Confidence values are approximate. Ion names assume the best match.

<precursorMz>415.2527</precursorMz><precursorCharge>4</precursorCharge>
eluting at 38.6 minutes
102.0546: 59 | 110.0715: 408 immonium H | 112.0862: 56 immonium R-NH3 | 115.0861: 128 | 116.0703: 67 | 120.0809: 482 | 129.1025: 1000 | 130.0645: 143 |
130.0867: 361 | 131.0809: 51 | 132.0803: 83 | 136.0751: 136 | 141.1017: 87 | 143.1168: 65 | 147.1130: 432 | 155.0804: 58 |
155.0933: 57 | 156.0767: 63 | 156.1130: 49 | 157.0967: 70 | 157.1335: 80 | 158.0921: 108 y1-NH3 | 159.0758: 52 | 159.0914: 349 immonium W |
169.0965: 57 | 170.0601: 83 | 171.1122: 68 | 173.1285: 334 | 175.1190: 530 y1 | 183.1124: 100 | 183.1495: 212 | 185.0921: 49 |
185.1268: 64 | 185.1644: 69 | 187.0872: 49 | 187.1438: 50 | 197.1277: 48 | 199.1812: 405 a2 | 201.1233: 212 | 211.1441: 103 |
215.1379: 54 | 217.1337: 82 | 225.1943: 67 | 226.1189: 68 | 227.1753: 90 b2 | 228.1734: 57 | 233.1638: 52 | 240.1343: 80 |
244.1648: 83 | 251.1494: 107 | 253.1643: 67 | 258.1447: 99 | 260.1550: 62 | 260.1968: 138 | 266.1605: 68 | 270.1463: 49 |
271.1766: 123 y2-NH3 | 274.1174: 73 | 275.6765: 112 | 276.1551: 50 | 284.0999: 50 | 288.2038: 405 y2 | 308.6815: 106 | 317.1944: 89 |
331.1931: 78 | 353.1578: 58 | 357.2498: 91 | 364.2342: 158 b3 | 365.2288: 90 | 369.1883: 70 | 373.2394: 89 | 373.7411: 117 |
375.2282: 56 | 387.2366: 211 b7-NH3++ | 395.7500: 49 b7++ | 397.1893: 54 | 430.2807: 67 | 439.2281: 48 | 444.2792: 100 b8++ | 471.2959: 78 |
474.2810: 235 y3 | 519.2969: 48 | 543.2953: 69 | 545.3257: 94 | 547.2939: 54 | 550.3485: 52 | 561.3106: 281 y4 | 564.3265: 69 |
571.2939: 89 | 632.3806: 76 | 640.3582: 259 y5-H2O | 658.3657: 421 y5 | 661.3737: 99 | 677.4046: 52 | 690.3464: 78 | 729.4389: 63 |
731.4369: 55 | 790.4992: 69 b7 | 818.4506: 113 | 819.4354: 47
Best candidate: LLHKLGQPLPSWLR - 99%
Mods: none
Formula: C79H128N22O17
Calculated mass: 1656.9828 Da
Mass error: -0.7 ppm
Share of listed intensity explained: 33%
Bonds covered: 9 of 13
Observed mass: 1656.982 Da
Residues the ladder does not order: K4-Q7

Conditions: The sample: run type: standard. Method used for fragmentation: HCD. These are synthetic peptides, not a digest.